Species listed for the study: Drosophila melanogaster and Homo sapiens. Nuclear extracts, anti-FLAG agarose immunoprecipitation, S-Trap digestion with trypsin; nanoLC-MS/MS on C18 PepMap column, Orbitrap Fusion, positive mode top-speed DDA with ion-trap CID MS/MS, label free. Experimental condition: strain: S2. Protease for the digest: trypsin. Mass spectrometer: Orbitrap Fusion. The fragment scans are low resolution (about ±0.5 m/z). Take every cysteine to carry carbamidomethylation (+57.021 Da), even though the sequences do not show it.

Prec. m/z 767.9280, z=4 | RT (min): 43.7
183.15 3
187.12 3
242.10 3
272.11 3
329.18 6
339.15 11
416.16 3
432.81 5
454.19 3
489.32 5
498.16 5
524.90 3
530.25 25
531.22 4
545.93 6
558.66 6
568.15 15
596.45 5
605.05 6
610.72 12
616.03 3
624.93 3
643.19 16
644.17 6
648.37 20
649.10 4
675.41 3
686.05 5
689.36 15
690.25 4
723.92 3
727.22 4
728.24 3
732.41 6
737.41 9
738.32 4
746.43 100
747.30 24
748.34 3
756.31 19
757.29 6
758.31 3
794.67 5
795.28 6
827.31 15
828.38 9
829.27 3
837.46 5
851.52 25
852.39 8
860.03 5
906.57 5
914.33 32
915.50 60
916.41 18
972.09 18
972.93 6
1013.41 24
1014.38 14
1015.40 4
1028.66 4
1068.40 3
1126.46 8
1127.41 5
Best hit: HSFEIIHLLTGENPLQILVSAIINSGPR [secure, 99%]
Molecular formula: C139H226N38O40
Mass error: +0.3 ppm
Share of listed intensity explained: 71%
Cleavages seen: 15 of 27
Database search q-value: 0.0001
Protein's organism: Drosophila melanogaster
Neutral mass: 3067.683 Da
What each peak is: y2 (272.11), y3 (329.18), y4 (416.16), y5 or b14^3 (530.25), b15^3 (568.15), b16^3 (610.72), y6 (643.19), y6 M+1 (644.17), b17^3 (648.37), b12^2 (689.36), b6 (727.22), b13-18^2 (737.41), b13^2 (746.43), y7 (756.31), y7 M+1 (757.29), b14^2 (794.67), y8 (827.31), y8 M+1 (828.38), b15^2 (851.52), y9 (914.33), b16^2 (915.50), b17^2 (972.09), y10 (1013.41), y10 M+1 (1014.38), b18^2 (1028.66), y11 (1126.46), y11 M+1 (1127.41)